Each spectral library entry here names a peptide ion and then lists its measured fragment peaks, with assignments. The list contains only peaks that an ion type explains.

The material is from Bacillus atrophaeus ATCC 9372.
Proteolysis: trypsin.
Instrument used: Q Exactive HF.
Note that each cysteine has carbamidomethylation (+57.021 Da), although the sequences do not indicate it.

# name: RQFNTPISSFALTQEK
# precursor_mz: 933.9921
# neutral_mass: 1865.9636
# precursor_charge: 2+
# MZ;intensity (%);assignment
1591.813;26;b_14
1463.768;62;b_13
1445.735;18;b_13-18
1435.774;23;a_13
1362.715;94;b_12
1249.636;91;b_11
1221.637;39;a_11
1220.655;16;y_11
1178.599;30;b_10
1031.525;31;b_9
1010.514;27;y_9
944.499;25;b_8
925.475;100;p-17^2
924.985;76;p-18^2
857.468;40;b_7
836.455;27;y_7
732.375;16;b_13^2
723.881;21;b_13-17^2
723.377;16;b_13-18^2
689.384;33;y_6
647.325;46;b_5
625.824;45;b_11^2+i
625.317;32;b_11^2
618.347;27;y_5
581.299;19;b_10-17^2
580.805;22;b_10-18^2
505.258;90;y_4
472.237;18;int. LTQE
404.214;28;y_3
387.187;40;y_3-17
386.203;41;y_3-18
359.155;28;int. TQE
276.155;40;y_2
258.145;48;y_2-18
230.113;28;int. TQ
185.129;15;int. AL
147.112;39;y_1
130.086;19;y_1-17
129.102;35;y_1-18
Confidence in the match: 99%

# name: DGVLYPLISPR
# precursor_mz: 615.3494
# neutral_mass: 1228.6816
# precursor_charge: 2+
# MZ;intensity (%);assignment
958.573;30;y_8
845.488;41;y_7
682.425;100;y_6
665.397;2;y_6-17
585.375;4;y_5
472.286;6;y_4
423.248;2;y_7^2
411.260;2;int. PLIS
385.208;13;b_4
359.204;8;y_3
357.213;1;a_4
342.177;1;y_3-17
341.716;11;y_6^2
324.229;2;int. PLI
277.155;2;int. LY
272.172;3;y_2
272.124;55;b_3
270.183;2;int. GVL
255.145;2;y_2-17
249.159;6;int. LY-28
244.130;11;a_3
227.176;1;int. LI
213.159;2;int. VL
211.144;4;int. PL
201.123;2;int. IS
199.181;2;int. LI-28
185.165;3;int. VL-28
183.149;4;int. PL-28
183.114;1;int. IS-18
175.119;8;y_1
173.128;1;int. IS-28
173.056;6;b_2
157.097;2;int. GV
145.060;1;a_2
136.076;11;imm. Y
129.102;14;int. GV-28
86.097;37;imm. L/I
Confidence in the match: 99%

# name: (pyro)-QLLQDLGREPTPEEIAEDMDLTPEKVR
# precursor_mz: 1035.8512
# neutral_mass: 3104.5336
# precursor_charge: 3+
# MZ;intensity (%);assignment
1589.775;36;b_14
1516.762;13;y_13
1403.685;53;y_12
1332.660;41;y_11
1234.642;100;b_11
1206.593;18;y_21^2
1203.607;38;y_10
1185.600;19;y_10-18
1088.570;24;y_9
1009.502;14;b_18^2
957.532;34;y_8
939.538;18;y_8-18
936.458;13;y_16^2
907.495;14;b_8
842.517;30;y_7
729.426;36;y_6
702.342;12;y_12^2
628.378;65;y_5
581.296;29;b_5
466.264;10;b_4
356.145;38;int. PEE
338.207;11;b_3
Confidence in the match: 99%

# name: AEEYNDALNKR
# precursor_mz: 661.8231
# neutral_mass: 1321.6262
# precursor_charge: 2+
# MZ;intensity (%);assignment
1122.545;36;y_9
993.503;62;y_8
830.445;71;y_7
716.404;40;y_6
601.377;43;y_5
561.777;46;y_9^2
330.128;53;b_3
201.087;100;b_2
173.092;51;a_2
136.076;24;imm. Y
Confidence in the match: 99%

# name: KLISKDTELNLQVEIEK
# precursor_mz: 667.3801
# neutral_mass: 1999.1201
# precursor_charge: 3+
# MZ;intensity (%);assignment
972.531;100;y_8
915.505;32;b_8
858.488;78;y_7
823.431;42;y_14^2
745.400;100;y_6
728.368;45;y_6-17
617.346;80;y_5
518.282;40;y_4
389.238;34;y_3
276.156;40;y_2
258.145;51;y_2-18
242.185;29;b_2
147.112;84;y_1
Confidence in the match: 99%